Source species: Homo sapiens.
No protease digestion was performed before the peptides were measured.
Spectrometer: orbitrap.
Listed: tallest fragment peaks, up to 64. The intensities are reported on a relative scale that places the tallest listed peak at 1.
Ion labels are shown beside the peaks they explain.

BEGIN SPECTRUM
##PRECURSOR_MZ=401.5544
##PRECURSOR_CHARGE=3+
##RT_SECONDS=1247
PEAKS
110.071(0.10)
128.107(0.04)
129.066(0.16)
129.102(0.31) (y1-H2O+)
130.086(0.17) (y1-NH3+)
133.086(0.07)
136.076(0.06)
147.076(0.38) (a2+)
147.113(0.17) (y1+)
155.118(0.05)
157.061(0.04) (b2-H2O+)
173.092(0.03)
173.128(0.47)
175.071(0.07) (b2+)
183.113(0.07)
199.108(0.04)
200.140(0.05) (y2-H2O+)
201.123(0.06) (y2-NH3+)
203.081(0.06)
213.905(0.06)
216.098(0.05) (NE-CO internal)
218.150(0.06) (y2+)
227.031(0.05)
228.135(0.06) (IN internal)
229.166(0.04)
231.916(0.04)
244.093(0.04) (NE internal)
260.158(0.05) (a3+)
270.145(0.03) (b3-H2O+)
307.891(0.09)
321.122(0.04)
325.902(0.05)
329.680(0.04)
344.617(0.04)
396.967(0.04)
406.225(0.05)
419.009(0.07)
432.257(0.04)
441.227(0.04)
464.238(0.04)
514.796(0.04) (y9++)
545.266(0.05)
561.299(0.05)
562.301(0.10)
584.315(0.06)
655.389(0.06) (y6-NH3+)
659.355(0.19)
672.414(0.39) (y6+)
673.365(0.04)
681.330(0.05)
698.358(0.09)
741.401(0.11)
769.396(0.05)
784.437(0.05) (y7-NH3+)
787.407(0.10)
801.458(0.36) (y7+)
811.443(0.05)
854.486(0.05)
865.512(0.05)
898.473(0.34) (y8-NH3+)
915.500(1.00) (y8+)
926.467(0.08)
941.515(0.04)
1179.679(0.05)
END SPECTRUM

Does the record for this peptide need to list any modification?
No, nothing to report.

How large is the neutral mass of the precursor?
1201.641 Da = 3 × (m/z − 1.00728).

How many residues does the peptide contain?
The peptide has 11 residues.

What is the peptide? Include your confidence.
- SSINEARINAK: confident, 99%

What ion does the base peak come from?
Ion y8+ is the peak at m/z 915.500: the last 8 residues (NEARINAK), charge 1+.

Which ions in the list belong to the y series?
y1, y2, y6, y7, y8 and y9.